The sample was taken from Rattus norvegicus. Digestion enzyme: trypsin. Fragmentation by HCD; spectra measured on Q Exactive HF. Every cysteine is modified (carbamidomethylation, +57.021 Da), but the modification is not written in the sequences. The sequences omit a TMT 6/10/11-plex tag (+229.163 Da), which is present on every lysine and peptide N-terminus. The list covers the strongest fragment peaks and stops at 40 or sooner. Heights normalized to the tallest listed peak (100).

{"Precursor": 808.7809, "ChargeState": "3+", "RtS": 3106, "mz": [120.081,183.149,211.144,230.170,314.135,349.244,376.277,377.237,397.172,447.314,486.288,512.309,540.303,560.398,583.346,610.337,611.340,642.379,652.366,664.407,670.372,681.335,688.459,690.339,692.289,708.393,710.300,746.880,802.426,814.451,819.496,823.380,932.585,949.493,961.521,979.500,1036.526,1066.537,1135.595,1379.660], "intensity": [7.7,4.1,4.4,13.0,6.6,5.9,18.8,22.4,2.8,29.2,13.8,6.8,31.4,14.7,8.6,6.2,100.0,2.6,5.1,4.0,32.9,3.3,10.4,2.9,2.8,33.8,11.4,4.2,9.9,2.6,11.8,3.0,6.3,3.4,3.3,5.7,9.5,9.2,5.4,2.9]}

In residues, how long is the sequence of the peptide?
20 residues.

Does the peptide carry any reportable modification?
No modifications to list.

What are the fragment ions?
* 230.170 = intact tag
* 314.135 = int PTD
* 376.277 = y1
* 397.172 = int SPPD
* 447.314 = y2
* 486.288 = b4
* 540.303 = int PTDIL
* 560.398 = y3
* 583.346 = b5
* 642.379 = a6
* 652.366 = b6-H2O
* 670.372 = b6
* 688.459 = y4
* 819.496 = y5
* 932.585 = y6
* 961.521 = y16-NH3^2
* 979.500 = b9
* 1066.537 = b10
* 1379.660 = b13

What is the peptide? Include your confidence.
GAGAPSPPDSPTDILMQLAK, 99%

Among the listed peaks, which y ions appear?
y1, y2, y3, y4, y5 and y6.

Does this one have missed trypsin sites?
Zero missed sites.

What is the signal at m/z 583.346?
At m/z 583.346 the ion is b5, which denotes the first 5 residues (GAGAP), charge 1+.

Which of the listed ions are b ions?
b4, b5, b6, b9, b10 and b13.